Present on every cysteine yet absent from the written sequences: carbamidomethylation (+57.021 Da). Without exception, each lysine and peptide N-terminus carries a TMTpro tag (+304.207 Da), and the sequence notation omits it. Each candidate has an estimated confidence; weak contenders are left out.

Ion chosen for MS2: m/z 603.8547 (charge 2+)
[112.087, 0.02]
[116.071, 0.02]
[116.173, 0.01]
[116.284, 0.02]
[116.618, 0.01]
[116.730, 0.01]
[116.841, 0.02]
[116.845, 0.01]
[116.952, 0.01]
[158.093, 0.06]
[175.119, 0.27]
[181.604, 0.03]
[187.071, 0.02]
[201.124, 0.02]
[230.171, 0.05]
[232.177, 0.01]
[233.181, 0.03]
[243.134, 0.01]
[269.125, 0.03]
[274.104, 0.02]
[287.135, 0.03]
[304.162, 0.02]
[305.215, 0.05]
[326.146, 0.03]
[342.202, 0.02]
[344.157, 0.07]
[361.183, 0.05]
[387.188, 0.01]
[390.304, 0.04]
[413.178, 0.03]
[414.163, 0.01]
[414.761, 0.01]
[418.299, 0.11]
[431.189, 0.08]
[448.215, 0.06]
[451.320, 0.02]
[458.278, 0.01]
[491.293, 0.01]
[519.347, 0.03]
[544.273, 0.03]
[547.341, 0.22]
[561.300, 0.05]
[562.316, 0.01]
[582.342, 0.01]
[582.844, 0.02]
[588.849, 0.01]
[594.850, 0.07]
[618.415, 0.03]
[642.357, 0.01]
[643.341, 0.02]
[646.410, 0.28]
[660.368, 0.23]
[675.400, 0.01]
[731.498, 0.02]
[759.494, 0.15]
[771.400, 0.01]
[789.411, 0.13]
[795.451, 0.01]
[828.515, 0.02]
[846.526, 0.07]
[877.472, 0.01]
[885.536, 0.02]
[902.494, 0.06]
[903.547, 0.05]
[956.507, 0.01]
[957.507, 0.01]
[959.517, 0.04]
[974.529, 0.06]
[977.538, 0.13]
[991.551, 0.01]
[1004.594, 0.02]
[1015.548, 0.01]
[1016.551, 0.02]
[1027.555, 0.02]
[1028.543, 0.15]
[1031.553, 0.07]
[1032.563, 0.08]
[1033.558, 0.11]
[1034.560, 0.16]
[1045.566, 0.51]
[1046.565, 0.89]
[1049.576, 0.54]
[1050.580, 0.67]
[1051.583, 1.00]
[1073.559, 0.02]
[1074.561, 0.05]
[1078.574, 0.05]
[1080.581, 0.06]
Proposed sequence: LEVLSGER (weak); LEVISGER (weak)
The I/L forms fit the peaks equally well.
Observed mass: 1205.695 Da
Explained peaks for the first candidate: y1 +R (175.119), y2 +E (304.162), y3 +G (361.183), y4 +S (448.215), y5 +L (561.300), y6 +V (660.368), y7 +E (789.411), b1 +L (418.299), b2 +E (547.341), b3 +V (646.410), b4 +L (759.494), b5 +S (846.526), b6 +G (903.547), y1-NH3 (158.093), y2-NH3 (287.135), y3-NH3 (344.157), y4-NH3 (431.189), y5-NH3 (544.273), y6-H2O (642.357), y6-NH3 (643.341), y7-H2O (771.400), b5-H2O (828.515), b6-H2O (885.536), a1 (390.304), a2 (519.347), a3 (618.415), a4 (731.498), precursor-H2O^2 (594.850), int. SGE (274.104), int. EVL (342.202), int. LSGE (387.188), immonium R-NH3 (112.087), whole tag (305.215)

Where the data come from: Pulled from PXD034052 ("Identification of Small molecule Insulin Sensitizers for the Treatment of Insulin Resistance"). Source organism: Mus musculus. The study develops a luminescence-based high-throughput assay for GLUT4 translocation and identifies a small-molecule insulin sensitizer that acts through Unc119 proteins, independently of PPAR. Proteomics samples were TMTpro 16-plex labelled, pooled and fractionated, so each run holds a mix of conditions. Experimental condition: multiplex: pooled TMTpro-16plex channels of mixed experimental conditions. Proteins were proteolysed with trypsin. Which instrument and fragmentation? Orbitrap Eclipse and HCD.